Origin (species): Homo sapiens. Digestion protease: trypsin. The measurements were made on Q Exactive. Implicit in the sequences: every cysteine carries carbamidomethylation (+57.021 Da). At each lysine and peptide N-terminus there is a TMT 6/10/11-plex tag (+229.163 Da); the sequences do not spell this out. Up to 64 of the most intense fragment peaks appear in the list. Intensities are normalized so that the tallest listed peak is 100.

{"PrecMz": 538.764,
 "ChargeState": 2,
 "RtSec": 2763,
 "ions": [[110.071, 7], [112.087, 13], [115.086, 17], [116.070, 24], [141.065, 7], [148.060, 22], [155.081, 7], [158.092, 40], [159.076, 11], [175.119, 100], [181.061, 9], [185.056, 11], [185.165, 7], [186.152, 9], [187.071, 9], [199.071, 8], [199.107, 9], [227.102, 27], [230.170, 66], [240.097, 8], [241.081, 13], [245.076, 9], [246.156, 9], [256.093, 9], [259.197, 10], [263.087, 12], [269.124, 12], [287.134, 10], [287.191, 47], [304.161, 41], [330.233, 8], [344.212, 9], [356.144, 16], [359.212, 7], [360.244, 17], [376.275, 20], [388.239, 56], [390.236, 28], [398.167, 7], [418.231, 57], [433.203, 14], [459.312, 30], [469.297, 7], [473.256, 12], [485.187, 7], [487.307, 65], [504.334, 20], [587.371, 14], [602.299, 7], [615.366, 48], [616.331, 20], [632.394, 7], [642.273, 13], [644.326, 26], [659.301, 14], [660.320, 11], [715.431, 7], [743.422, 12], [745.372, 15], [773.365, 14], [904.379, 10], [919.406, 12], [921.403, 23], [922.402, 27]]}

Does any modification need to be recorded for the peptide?
Yes, this peptide has deamidation on Q4.

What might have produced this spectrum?
- GMPQ[Deamidated]EER: confident, 98%

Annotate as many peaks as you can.
immonium R-17 (112.087); y1-17 (158.092); y1 (175.119); whole tag (230.170); a1 (259.197); y2-17 (287.134); b1 (287.191); y2 (304.161); int. PQ[Deamidated]E (356.144); a2 (390.236); b2 (418.231); y3 (433.203); int. PQ[Deamidated]EE (485.187); a4 (616.331); y5-17 (642.273); b4 (644.326); y5 (659.301); a5 (745.372); b5 (773.365)